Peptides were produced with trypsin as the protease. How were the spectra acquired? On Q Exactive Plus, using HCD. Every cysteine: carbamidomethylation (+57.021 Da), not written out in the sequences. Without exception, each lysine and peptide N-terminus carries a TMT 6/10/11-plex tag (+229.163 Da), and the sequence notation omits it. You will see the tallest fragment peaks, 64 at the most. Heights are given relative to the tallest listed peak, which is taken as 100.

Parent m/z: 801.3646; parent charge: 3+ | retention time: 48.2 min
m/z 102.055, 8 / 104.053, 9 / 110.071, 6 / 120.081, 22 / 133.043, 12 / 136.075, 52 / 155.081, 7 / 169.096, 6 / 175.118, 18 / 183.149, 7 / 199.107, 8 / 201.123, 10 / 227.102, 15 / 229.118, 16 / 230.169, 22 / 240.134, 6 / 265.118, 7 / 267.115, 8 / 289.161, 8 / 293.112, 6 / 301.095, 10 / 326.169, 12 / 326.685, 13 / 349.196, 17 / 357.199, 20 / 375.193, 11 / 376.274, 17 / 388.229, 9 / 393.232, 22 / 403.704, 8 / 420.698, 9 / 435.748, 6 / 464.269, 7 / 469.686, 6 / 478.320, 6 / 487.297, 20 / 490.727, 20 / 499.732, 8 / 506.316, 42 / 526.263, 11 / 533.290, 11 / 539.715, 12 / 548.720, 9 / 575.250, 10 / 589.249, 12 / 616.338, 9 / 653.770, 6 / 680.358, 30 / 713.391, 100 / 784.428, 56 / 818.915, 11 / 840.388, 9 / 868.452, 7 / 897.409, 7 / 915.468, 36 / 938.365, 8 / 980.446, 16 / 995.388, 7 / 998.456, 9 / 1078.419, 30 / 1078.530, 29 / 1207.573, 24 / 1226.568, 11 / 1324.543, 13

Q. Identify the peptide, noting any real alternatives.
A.
1. AYS(+79.97)FCGTVEYMAPEVVNR - 98%

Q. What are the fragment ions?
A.
  102.055 E immonium
  104.053 M immonium
  120.081 F immonium
  133.043 C(cam) immonium
  136.075 Y immonium
  169.096 AP internal
  175.118 y1+
  199.107 PE-CO internal
  201.123 TV internal
  227.102 PE internal
  229.118 VE internal
  230.169 whole tag
  265.118 EY-CO internal
  289.161 y2+
  293.112 EY internal
  326.169 PEV internal
  357.199 y6++
  388.229 y3+
  464.269 b2+
  487.297 y4+
  533.290 b3-H3PO4+
  616.338 y5+
  680.358 b4-H3PO4+
  713.391 y6+
  784.428 y7+
  840.388 b5-H3PO4+
  897.409 b6-H3PO4+
  915.468 y8+
  938.365 b5+
  995.388 b6+
  998.456 b7-H3PO4+
  1078.419 b7-H2O+
  1078.530 y9+
  1207.573 y10+
  1226.568 b9-H3PO4+
  1324.543 b9+

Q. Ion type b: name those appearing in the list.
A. b2, b5, b6 and b9.